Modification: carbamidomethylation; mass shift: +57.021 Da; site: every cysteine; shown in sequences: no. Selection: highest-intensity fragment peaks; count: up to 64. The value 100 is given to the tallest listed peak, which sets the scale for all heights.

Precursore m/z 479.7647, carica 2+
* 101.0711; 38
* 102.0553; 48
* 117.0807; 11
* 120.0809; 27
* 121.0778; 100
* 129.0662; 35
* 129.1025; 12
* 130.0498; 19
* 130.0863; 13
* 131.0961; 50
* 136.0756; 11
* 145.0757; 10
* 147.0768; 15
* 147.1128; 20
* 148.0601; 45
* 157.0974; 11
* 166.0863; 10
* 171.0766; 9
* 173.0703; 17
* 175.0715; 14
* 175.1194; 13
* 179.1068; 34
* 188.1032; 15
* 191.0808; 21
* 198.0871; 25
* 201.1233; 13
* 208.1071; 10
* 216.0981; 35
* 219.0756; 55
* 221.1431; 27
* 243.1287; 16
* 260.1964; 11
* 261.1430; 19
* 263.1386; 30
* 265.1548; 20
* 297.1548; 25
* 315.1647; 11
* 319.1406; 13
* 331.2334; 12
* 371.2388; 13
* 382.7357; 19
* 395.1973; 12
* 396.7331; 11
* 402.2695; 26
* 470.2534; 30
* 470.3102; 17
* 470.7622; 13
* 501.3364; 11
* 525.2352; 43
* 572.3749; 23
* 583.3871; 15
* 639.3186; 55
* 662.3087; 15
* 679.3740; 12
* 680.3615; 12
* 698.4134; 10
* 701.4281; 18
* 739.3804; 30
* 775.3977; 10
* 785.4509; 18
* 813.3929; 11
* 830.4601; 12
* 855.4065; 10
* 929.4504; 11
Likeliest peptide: GAEEAVAAIK - 99%
Chemical formula: C41H71N11O15; Calculated mass: 957.5131 Da; Error: +1.8 ppm; Explained intensity: 20%; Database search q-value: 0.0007; Source protein: Uncharacterized protein (LOC112293246, A0A2K1L326); Protein positions: 401-410; Observed mass: 957.515 Da
Explained peaks:
- y1, 147.1128
- y2, 260.1964
- y3, 331.2334
- y4, 402.2695
- y5, 501.3364
- y6, 572.3749
- y8, 830.4601
- b2, 129.0662
- y1-H2O, 129.1025
- y1-NH3, 130.0863
- a2, 101.0711
- precursor-H2O^2, 470.7622
- immonium E, 102.0553

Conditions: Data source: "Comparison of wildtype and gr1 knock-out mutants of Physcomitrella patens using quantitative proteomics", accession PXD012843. The biological material was derived from Physcomitrium patens. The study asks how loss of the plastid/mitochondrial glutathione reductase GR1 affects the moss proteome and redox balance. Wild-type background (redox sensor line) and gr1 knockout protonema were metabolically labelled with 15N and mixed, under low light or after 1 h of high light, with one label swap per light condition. 15N metabolic labelling of protonema, mill homogenisation, SDS extraction, FASP tryptic digestion; nanoLC C18 50 cm gradient on Q Exactive Plus, positive mode, top-12 HCD data-dependent acquisition. The sample: material: protonema; treatment: high light; time: 1 h; mixed genotypes: wild type background (plastid roGFP2 sensor line) and gr1 knockout. The enzyme used for digestion was trypsin. Fragmentation mode: HCD.